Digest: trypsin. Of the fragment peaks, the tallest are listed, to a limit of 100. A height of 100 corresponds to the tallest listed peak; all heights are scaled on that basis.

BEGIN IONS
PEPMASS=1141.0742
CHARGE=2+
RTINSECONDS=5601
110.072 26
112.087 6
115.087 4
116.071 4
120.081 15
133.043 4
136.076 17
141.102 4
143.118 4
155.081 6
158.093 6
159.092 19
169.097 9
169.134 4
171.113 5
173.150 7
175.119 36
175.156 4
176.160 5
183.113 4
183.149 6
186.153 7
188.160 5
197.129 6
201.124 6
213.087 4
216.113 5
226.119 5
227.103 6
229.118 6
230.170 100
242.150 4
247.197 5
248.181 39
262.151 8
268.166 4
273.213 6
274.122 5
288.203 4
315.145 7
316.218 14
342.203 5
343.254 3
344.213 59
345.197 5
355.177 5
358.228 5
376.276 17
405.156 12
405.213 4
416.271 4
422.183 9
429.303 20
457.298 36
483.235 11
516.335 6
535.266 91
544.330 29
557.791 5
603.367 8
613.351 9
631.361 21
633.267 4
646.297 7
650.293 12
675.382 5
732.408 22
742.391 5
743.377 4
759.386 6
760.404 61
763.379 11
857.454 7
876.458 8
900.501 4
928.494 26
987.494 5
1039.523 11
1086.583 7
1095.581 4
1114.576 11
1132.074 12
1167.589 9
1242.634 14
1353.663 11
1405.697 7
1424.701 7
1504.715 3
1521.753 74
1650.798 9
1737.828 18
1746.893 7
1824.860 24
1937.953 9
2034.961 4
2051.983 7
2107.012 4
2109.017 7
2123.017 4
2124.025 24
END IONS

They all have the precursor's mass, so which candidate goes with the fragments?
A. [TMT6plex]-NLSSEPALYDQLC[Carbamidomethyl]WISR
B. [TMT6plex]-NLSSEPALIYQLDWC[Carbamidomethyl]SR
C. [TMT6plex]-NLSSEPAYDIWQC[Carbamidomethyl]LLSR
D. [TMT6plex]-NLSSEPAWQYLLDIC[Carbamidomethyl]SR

D.

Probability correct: 99%
Labelled peaks: 175.119 -> y1 +R | 262.151 -> y2 +S | 422.183 -> y3 +C[Carbamidomethyl] | 535.266 -> y4 +I | 650.293 -> y5 +D | 763.379 -> y6 +L | 876.458 -> y7 +L | 1039.523 -> y8 +Y | 1167.589 -> y9 +Q | 1353.663 -> y10 +W | 1424.701 -> y11 +A | 1521.753 -> y12 +P | 1650.798 -> y13 +E | 1737.828 -> y14 +S | 1824.860 -> y15 +S | 1937.953 -> y16 +L | 344.213 -> b1 +[TMT6plex]-N | 457.298 -> b2 +L | 544.330 -> b3 +S | 631.361 -> b4 +S | 760.404 -> b5 +E | 857.454 -> b6 +P | 928.494 -> b7 +A | 1114.576 -> b8 +W | 1242.634 -> b9 +Q | 1405.697 -> b10 +Y | 1746.893 -> b13 +LLD | 158.093 -> y1-NH3 | 405.156 -> y3-NH3 | 633.267 -> y5-NH3 | 1504.715 -> y12-NH3 | 613.351 -> b4-H2O | 742.391 -> b5-H2O | 743.377 -> b5-NH3 | 316.218 -> a1 | 429.303 -> a2 | 516.335 -> a3 | 603.367 -> a4 | 732.408 -> a5 | 900.501 -> a7 | 1086.583 -> a8 | 1132.074 -> parent-H2O++ | 141.102 -> int. PA-CO | 169.097 -> int. PA | 183.113 -> int. LS-H2O | 201.124 -> int. LS | 227.103 -> int. EP | 229.118 -> int. LD | 274.122 -> int. IC[Carbamidomethyl] | 315.145 -> int. WQ | 342.203 -> int. LLD | 355.177 -> int. PAW | 405.213 -> int. QYL | 483.235 -> int. PAWQ | 646.297 -> int. PAWQY | 759.386 -> int. PAWQYL | 112.087 -> imm(R-NH3) | 133.043 -> imm(C(cam)) | 136.076 -> imm(Y) | 159.092 -> imm(W) | 230.170 -> intact tag